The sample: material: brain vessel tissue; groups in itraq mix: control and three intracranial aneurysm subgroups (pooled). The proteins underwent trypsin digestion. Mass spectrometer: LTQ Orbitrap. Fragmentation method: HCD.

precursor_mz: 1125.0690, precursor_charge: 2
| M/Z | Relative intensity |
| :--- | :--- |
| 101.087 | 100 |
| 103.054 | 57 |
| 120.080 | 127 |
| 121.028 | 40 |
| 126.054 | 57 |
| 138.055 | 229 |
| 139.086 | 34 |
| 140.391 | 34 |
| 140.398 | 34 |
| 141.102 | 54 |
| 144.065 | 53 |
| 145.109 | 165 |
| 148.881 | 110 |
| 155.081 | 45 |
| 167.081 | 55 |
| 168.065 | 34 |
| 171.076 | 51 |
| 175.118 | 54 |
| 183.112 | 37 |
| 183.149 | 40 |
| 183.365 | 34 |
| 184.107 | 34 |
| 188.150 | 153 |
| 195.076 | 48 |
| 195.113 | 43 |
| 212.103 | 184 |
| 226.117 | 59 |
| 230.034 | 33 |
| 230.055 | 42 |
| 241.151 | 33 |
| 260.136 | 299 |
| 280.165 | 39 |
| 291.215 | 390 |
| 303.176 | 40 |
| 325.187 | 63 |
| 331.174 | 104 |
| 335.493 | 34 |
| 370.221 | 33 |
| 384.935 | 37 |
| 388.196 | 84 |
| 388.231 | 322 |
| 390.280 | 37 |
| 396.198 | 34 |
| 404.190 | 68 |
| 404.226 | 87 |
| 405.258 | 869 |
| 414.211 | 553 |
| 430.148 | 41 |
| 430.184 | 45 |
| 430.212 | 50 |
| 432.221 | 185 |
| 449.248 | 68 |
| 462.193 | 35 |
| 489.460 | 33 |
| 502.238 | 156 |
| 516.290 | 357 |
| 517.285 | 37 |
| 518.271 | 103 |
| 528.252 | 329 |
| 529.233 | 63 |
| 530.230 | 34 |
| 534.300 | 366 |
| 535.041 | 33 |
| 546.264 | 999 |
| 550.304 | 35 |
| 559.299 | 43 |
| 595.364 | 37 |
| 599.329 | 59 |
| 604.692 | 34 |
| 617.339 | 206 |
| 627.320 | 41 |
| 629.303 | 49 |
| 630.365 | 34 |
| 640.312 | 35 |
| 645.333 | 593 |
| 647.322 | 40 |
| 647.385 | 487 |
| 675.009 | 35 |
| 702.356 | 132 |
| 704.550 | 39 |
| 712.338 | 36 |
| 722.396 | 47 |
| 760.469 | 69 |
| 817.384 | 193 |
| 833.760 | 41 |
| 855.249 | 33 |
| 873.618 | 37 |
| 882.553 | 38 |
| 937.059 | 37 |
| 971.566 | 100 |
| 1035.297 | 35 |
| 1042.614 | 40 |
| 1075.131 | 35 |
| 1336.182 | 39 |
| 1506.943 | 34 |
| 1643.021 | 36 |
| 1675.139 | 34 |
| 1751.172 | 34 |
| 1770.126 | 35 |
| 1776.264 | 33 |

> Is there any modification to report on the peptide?
Yes. To be listed: an iTRAQ 4-plex tag on the N-terminus and an iTRAQ 4-plex tag on K19.

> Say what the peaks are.
291.215 y1, 405.258 y2, 534.300 y3, 647.385 y4, 760.469 y5, 971.566 y7, 260.136 b1, 331.174 b2, 432.221 b3, 546.264 b4, 645.333 b5, 702.356 b6, 817.384 b7, 388.231 y2-17, 516.290 y3-18, 414.211 b3-18, 528.252 b4-18, 529.233 b4-17, 627.320 b5-18, 303.176 a2, 404.226 a3, 518.271 a4, 617.339 a5, 184.107 internal PN-28, 212.103 internal PN, 325.187 internal PNI, 430.212 internal FAPN, 120.080 Imm-F, 145.109 intact tag

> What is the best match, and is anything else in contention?
[iTRAQ4plex]-DATNVGDEGGFAPNILENK[iTRAQ4plex] (0.99)